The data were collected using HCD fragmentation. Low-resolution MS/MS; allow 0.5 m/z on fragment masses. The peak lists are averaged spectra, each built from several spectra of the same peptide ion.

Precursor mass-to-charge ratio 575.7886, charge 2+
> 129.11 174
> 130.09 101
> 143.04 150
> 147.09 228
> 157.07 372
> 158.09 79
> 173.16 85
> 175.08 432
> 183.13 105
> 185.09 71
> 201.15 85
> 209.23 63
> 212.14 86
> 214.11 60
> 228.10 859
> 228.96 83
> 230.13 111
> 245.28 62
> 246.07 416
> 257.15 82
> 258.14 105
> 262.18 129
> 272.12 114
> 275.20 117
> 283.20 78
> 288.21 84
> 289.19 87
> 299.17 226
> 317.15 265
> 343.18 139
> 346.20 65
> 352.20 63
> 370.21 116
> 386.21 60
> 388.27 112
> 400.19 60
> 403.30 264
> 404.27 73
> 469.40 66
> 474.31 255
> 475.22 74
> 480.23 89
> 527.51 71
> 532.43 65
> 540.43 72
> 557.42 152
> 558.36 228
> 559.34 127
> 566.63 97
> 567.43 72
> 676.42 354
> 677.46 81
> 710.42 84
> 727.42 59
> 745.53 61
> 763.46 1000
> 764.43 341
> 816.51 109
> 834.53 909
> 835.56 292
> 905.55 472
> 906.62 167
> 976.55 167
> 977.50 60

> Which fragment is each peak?
275.20: y2
346.20: y3
403.30: y4
474.31: y5
288.21: y6 2+
676.42: y7
763.46: y8
834.53: y9
905.55: y10
976.55: y11
532.43: y12 2+
175.08: b2
246.07: b3
317.15: b4
388.27: b5
475.22: b6
129.11: y1-H2O
257.15: y2-H2O
258.14: y2-NH3
386.21: y4-NH3
745.53: y8-H2O
157.07: b2-H2O
228.10: b3-H2O
299.17: b4-H2O
370.21: b5-H2O
289.19: a4
147.09: a2 or y1
558.36: y6-NH3 or b7-H2O
404.27: y4 iso1
677.46: y7 iso1
764.43: y8 iso1
835.56: y9 iso1
906.62: y10 iso1
977.50: y11 iso1

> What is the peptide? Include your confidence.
{"SSAAASTTAGAQK": "confident"}